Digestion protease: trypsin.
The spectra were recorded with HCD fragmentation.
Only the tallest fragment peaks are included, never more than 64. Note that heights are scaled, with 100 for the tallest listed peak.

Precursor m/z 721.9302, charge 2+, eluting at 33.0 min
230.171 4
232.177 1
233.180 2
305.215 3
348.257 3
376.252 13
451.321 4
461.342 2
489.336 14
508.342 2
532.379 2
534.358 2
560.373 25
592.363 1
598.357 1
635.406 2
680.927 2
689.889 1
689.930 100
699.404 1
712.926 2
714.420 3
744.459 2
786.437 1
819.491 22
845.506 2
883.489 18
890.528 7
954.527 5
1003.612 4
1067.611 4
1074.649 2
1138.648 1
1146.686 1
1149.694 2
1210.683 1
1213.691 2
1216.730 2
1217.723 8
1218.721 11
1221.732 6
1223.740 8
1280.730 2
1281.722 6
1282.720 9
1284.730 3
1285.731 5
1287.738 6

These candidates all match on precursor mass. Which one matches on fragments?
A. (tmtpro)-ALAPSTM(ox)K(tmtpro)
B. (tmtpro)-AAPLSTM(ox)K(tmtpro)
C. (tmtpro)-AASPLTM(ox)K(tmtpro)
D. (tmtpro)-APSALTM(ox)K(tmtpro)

A, that is, (tmtpro)-ALAPSTM(ox)K(tmtpro). Matched fragment ions of the b and y series: 12 for A, 8 for B, 7 for C and 7 for D.

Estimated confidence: secure
Peak identities: 689.930 precursor-CH4SO++; 560.373 b3; 819.491 y5-CH4SO; 883.489 y5; 489.336 b2; 376.252 b1; 890.528 y6-CH4SO; 954.527 y6; 1003.612 y7-CH4SO; 1067.611 y7; 451.321 y1; 348.257 a1; 305.215 whole tag; 534.358 y2-CH4SO; 532.379 a3; 712.926 precursor-H2O++; 845.506 b6; 744.459 b5; 635.406 y3-CH4SO; 461.342 a2; 699.404 y3; 598.357 y2; 786.437 y4